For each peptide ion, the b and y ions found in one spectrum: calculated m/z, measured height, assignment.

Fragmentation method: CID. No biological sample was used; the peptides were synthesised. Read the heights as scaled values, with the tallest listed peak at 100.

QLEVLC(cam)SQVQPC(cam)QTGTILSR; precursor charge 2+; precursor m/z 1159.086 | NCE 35
[375.235,3.00] (y3)
[488.319,2.00] (y4)
[566.793,4.00] (y10^2)
[583.345,2.00] (b5)
[646.388,5.00] (y6)
[743.376,2.00] (b6)
[747.436,5.00] (y7)
[830.408,2.00] (b7)
[875.495,2.00] (y8)
[924.459,2.00] (y16^2)
[958.466,4.00] (b8)
[1035.525,2.00] (y9)
[1038.514,1.00] (y18^2)
[1057.535,16.00] (b9)
[1095.056,3.00] (y19^2)
[1132.578,100.00] (y10)
[1185.593,15.00] (b10)
[1260.636,37.01] (y11)
[1359.705,12.00] (y12)
[1487.763,4.00] (y13)
[1570.735,2.00] (b13)
[1574.796,10.00] (y14)
[1671.783,2.00] (b14)
[1734.826,9.00] (y15)
[1829.852,1.00] (b16)
[1847.910,4.00] (y16)
[1942.936,4.00] (b17)
[1946.979,1.00] (y17)

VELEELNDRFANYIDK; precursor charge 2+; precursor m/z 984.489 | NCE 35
[342.202,2.00] (b3)
[375.224,14.00] (y3)
[471.245,5.00] (b4)
[513.772,1.00] (y8^2)
[538.287,16.00] (y4)
[600.288,6.00] (b5)
[652.330,18.99] (y5)
[658.828,4.00] (b11^2)
[684.849,7.00] (y11^2)
[713.372,7.00] (b6)
[715.849,8.00] (b12^2)
[723.367,12.00] (y6)
[749.370,22.00] (y12^2)
[797.381,30.00] (b13^2)
[813.892,10.00] (y13^2)
[827.415,3.00] (b7)
[853.923,3.00] (b14^2)
[870.436,100.00] (y7)
[911.436,8.00] (b15^2)
[934.955,13.00] (y15^2)
[942.441,24.00] (b8)
[1026.537,64.99] (y8)
[1098.543,25.00] (b9)
[1141.564,11.00] (y9)
[1245.611,15.00] (b10)
[1255.607,21.00] (y10)
[1316.648,40.99] (b11)
[1368.691,18.99] (y11)
[1430.691,43.99] (b12)
[1497.733,8.00] (y12)
[1593.754,43.99] (b13)
[1626.776,5.00] (y13)
[1706.838,52.98] (b14)
[1739.860,2.00] (y14)
[1821.865,39.99] (b15)

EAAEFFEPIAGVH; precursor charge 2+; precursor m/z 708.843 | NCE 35
[201.087,2.00] (b2)
[255.145,2.00] (y2)
[272.124,5.00] (b3)
[297.174,1.00] (y6^2)
[312.167,7.00] (y3)
[383.204,21.00] (y4)
[401.167,10.00] (b4)
[435.229,1.00] (y8^2)
[496.288,4.00] (y5)
[508.764,7.00] (y9^2)
[548.235,21.00] (b5)
[573.285,25.00] (y10^2)
[593.341,97.02] (y6)
[608.803,9.00] (y11^2)
[644.322,5.00] (y12^2)
[695.304,18.99] (b6)
[722.383,38.99] (y7)
[824.346,30.00] (b7)
[869.452,100.00] (y8)
[1016.520,58.98] (y9)
[1034.483,4.00] (b9)
[1105.520,8.00] (b10)
[1145.563,13.00] (y10)
[1216.600,4.00] (y11)
[1261.610,5.00] (b12)

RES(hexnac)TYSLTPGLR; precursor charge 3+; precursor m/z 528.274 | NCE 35
[221.642,10.00] (y4^2)
[272.166,9.00] (y5^2)
[288.203,1.00] (y2)
[328.708,3.00] (y6^2)
[345.224,6.00] (y3)
[372.224,5.00] (y7^2)
[420.690,9.00] (b5^2)
[442.277,100.00] (y4)
[453.756,3.00] (y8^2)
[464.206,12.00] (b6^2)
[504.280,3.00] (y9^2)
[520.748,11.00] (b7^2)
[543.325,37.99] (y5)
[571.272,60.99] (b8^2)
[619.799,2.00] (b9^2)
[656.409,9.00] (y6)
[677.310,3.00] (b4)
[743.441,11.00] (y7)
[840.373,6.00] (b5)
[927.405,5.00] (b6)
[1040.490,5.00] (b7)
[1141.537,4.00] (b8)

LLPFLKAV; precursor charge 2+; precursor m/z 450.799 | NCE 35
[227.175,26.00] (b2)
[337.715,100.00] (y6^2)
[392.260,1.00] (b7^2)
[394.257,10.00] (y7^2)
[674.424,64.01] (y6)
[712.476,2.00] (b6)
[783.513,2.00] (b7)

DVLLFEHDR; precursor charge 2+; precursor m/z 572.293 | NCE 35
[175.119,9.00] (y1)
[215.103,21.00] (b2)
[290.146,6.00] (y2)
[328.187,35.01] (b3)
[352.162,7.00] (y5^2)
[408.704,17.00] (y6^2)
[427.205,16.00] (y3)
[441.271,12.00] (b4)
[465.246,64.01] (y7^2)
[514.780,14.00] (y8^2)
[556.247,32.01] (y4)
[588.339,3.00] (b5)
[703.316,100.00] (y5)
[717.382,3.00] (b6)
[816.400,46.00] (y6)
[854.441,5.00] (b7)
[929.484,18.01] (y7)
[969.468,9.00] (b8)

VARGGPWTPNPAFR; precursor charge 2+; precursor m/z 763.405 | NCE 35
[322.187,3.23] (y2)
[327.214,16.13] (b3)
[384.235,3.23] (b4)
[393.224,3.23] (y3)
[413.222,4.84] (b8^2)
[441.257,6.45] (b5)
[461.748,1.61] (b9^2)
[490.277,33.86] (y4)
[518.770,3.23] (b10^2)
[538.310,3.23] (b6)
[543.280,3.23] (y9^2)
[567.296,4.84] (b11^2)
[571.791,1.61] (y10^2)
[602.815,4.84] (b12^2)
[604.320,6.45] (y5)
[676.349,20.97] (b13^2)
[678.352,17.74] (y12^2)
[701.373,100.00] (y6)
[713.871,11.29] (y13^2)
[724.389,24.19] (b7)
[802.421,40.33] (y7)
[825.437,40.33] (b8)
[922.489,1.61] (b9)
[988.500,6.45] (y8)
[1036.532,64.50] (b10)
[1085.553,30.64] (y9)
[1142.574,17.74] (y10)
[1199.596,74.17] (y11)
[1204.622,17.74] (b12)
[1351.691,41.94] (b13)

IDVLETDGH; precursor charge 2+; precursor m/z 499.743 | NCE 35
[156.077,2.00] (y1)
[213.098,8.00] (y2)
[229.118,36.01] (b2)
[328.187,64.01] (b3)
[385.688,16.00] (y7^2)
[429.173,47.00] (y4)
[441.271,30.00] (b4)
[558.215,95.02] (y5)
[570.313,22.00] (b5)
[671.299,100.00] (y6)
[770.368,81.98] (y7)
[786.388,4.00] (b7)
[885.395,18.99] (y8)

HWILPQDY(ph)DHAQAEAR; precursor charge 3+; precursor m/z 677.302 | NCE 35
[246.156,8.00] (y2)
[324.146,23.00] (b2)
[375.199,2.00] (y3)
[388.216,1.00] (b6^2)
[391.699,4.00] (y7^2)
[437.230,12.00] (b3)
[446.236,3.00] (y4)
[449.212,2.00] (y8^2)
[550.314,14.00] (b4)
[570.727,9.00] (y9^2)
[574.294,8.00] (y5)
[624.758,2.00] (b9^2)
[628.241,7.00] (y10^2)
[645.331,13.00] (y6)
[647.366,4.00] (b5)
[692.270,5.00] (y11^2)
[693.287,4.00] (b10^2)
[728.806,2.00] (b11^2)
[740.796,100.00] (y12^2)
[775.425,2.00] (b6)
[782.390,5.00] (y7)
[792.835,3.00] (b12^2)
[797.338,58.01] (y13^2)
[828.354,2.00] (b13^2)
[853.880,58.01] (y14^2)
[890.452,4.00] (b7)
[892.875,26.00] (b14^2)
[897.417,3.00] (y8)
[928.394,3.00] (b15^2)
[946.920,32.01] (y15^2)
[1133.482,2.00] (b8)
[1140.447,1.00] (y9)
[1248.509,2.00] (b9)
[1255.474,2.00] (y10)
[1480.585,2.00] (y12)

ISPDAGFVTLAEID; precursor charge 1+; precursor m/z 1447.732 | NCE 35
[560.293,3.00] (y5)
[688.330,5.00] (b7)
[787.398,10.00] (b8)
[888.446,7.00] (b9)
[1001.530,35.01] (b10)
[1072.567,23.00] (b11)
[1201.610,87.01] (b12)
[1247.615,41.99] (y12)
[1314.694,100.00] (b13)
[1334.647,7.00] (y13)

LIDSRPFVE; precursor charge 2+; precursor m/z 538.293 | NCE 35
[227.175,21.00] (b2)
[247.129,5.00] (y2)
[293.171,3.00] (b5^2)
[342.202,7.00] (b3)
[415.232,1.00] (b7^2)
[425.209,2.00] (y7^2)
[429.234,2.00] (b4)
[464.766,31.01] (b8^2)
[481.751,7.00] (y8^2)
[491.250,27.00] (y4)
[585.336,26.00] (b5)
[647.351,4.00] (y5)
[734.383,10.00] (y6)
[829.457,8.00] (b7)
[849.410,100.00] (y7)
[928.525,20.00] (b8)
[962.494,3.00] (y8)

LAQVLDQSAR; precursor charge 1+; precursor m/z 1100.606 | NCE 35
[412.255,5.00] (b4)
[461.247,100.00] (y4)
[525.340,7.00] (b5)
[576.274,11.00] (y5)
[640.366,4.00] (b6)
[689.358,5.00] (y6)
[768.425,6.00] (b7)
[788.426,6.00] (y7)
[855.457,3.00] (b8)
[916.485,7.00] (y8)
[926.494,6.00] (b9)
[987.522,4.00] (y9)

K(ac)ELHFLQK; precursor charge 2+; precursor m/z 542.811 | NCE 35
[275.171,14.00] (y2)
[275.653,1.00] (b4^2)
[300.155,30.00] (b2)
[349.187,4.00] (b5^2)
[388.255,27.00] (y3)
[393.237,2.00] (y6^2)
[405.729,7.00] (b6^2)
[413.239,31.01] (b3)
[457.758,2.00] (y7^2)
[469.758,17.00] (b7^2)
[535.324,62.01] (y4)
[550.298,17.00] (b4)
[672.383,64.01] (y5)
[697.367,38.99] (b5)
[785.467,100.00] (y6)
[810.451,79.00] (b6)
[914.509,12.00] (y7)
[938.509,98.00] (b7)

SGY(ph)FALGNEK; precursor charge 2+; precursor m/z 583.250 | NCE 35
[276.155,4.00] (y2)
[388.090,37.99] (b3)
[390.198,8.00] (y3)
[447.220,100.00] (y4)
[511.223,6.00] (y8^2)
[535.159,26.00] (b4)
[539.734,7.00] (y9^2)
[560.304,52.98] (y5)
[606.196,26.00] (b5)
[631.341,39.99] (y6)
[719.280,36.01] (b6)
[776.302,4.00] (b7)
[778.409,52.98] (y7)
[890.344,5.00] (b8)
[1019.387,6.00] (b9)
[1021.439,13.00] (y8)